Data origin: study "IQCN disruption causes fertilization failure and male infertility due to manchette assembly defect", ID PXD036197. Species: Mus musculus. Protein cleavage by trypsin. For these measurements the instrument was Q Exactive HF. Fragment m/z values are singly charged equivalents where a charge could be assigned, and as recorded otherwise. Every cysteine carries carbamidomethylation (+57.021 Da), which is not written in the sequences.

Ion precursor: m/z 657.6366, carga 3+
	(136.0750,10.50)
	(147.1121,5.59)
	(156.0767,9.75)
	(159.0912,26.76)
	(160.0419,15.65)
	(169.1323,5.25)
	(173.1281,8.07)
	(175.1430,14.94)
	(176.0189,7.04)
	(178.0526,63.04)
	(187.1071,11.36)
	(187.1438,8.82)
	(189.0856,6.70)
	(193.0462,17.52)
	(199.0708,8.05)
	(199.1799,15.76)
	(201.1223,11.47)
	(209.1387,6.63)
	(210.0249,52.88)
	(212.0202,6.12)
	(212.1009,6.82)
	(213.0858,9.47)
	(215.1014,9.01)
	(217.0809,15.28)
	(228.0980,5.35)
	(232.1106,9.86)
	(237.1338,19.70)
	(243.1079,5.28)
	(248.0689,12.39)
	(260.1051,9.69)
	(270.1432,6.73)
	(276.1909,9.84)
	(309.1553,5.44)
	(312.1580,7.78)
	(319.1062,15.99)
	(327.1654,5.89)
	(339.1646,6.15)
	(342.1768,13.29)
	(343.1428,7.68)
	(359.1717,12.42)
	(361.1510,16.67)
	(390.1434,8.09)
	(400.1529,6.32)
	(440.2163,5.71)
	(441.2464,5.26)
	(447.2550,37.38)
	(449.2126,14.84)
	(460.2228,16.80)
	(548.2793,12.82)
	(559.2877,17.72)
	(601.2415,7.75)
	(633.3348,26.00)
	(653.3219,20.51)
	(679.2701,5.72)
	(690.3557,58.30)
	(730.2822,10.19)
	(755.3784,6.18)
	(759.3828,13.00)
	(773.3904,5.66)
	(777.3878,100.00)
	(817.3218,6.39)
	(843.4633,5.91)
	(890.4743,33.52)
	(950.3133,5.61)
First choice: VTCVVVDVSEDDPDVHVS
Est. probability: 90%
PTMs: only the fixed ones; Molecular formula: C82H131N21O33S; Theoretical neutral mass: 1969.8939 Da; Error: -3.0 ppm; Matched intensity: 15%; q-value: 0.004; Observed mass: 1969.888 Da; Peptide ends: one end was not made by the enzyme; Residues the ladder does not order: V1-T2, V6-D7, V8-D12, P13-D14, H16-S18
Fragment matches: 173.1281 [a2]; 187.1071 [y2-H2O]; 201.1223 [b2]; 327.1654 [y6^2+]; 342.1768 [y3]; 343.1428 [b3-H2O]; 361.1510 [b3]; 441.2464 [y4]; 460.2228 [b4]; 559.2877 [b5]; 653.3219 [y6]; 755.3784 [b7-H2O]; 773.3904 [b7]